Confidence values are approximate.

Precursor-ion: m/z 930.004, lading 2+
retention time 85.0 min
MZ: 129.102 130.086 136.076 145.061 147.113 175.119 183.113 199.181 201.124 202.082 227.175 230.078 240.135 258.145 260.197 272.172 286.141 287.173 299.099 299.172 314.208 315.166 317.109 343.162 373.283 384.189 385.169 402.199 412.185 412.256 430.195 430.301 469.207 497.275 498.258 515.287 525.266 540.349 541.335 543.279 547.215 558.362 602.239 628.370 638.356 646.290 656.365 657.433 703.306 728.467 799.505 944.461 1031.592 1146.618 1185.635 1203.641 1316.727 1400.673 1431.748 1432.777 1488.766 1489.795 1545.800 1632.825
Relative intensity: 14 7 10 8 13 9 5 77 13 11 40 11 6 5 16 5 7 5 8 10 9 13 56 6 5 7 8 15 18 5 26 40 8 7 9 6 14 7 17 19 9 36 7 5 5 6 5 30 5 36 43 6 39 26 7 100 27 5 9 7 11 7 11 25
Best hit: LLSGGDLGDTMAAVQGLLK
How sure: confident, 99%
Theoretical neutral mass: 1857.9870 Da | Cleavages seen: 16 of 18 | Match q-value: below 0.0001 | Protein: SH3 domain-containing protein (DPMN_194384, A0A9D3XYY4) | Location: 1543-1561 | Neutral mass: 1857.993 Da
Fragment assignments: 1203.641 (y12+); 199.181 (a2+); 317.109 (SGGD internal); 799.505 (y8+); 430.301 (y4+); 227.175 (b2+); 1031.592 (y10+); 558.362 (y5+); 728.467 (y7+); 657.433 (y6+); 1316.727 (y13+); 1146.618 (y11+); 1632.825 (y17+); 543.279 (b6+); 541.335 (y5-NH3+); 260.197 (y2+); 129.102 (y1-H2O+); 525.266 (b6-H2O+); 201.124 (LS internal); 315.166 (LSGG internal); 147.113 (y1+); 230.078 (GGD internal); 1488.766 (y15+); 202.082 (SGG internal); 1545.800 (y16+); 299.172 (AVQ internal); 1431.748 (y14+); 314.208 (b3+); 145.061 (SG internal); 1185.635 (y12-H2O+); 286.141 (GDL internal); 130.086 (y1-NH3+); 515.287 (a6+); 240.135 (LSG-H2O internal); 343.162 (GGDL internal); 628.370 (a7+); 183.113 (LS-H2O internal); 638.356 (b7-H2O+); 258.145 (LSG internal); 412.256 (QGLL internal); 373.283 (y3+); 656.365 (b7+)

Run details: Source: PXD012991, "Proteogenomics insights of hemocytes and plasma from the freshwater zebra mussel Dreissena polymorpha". Sample from Dreissena polymorpha. Proteolysis: trypsin. Analysis was carried out on Q Exactive.